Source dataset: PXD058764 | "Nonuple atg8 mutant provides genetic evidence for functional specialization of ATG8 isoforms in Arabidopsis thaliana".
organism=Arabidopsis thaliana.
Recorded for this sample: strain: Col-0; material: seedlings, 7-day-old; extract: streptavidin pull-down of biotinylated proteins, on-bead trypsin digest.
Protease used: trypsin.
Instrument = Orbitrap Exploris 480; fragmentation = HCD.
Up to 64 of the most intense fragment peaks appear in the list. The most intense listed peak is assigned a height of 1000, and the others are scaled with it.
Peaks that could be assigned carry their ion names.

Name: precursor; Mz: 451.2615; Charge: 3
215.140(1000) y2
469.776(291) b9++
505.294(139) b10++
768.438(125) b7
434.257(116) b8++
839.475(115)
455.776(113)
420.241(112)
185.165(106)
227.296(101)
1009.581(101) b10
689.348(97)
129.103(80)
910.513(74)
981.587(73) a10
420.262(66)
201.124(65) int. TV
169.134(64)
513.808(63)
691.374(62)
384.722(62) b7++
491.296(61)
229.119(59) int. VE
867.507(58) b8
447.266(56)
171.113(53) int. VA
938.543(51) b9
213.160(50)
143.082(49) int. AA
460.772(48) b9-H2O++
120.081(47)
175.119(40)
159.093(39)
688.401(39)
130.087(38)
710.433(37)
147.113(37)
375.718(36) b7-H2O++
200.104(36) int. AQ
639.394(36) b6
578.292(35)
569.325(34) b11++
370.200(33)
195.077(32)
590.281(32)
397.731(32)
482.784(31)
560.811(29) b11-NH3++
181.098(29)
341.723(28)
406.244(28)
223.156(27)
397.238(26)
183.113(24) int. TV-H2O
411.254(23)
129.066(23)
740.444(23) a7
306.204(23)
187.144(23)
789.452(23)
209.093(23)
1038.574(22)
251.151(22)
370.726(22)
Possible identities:
1) GRKPTVEVAAQPV (confidence 99%)
PTMs: none
Molecular formula: C59H102N18O18
Explained intensity: 55%
Bond coverage: 6 of 12
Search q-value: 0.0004
Termini: one end was not made by the enzyme
Order not shown by the fragments: G1-V6, P12-V13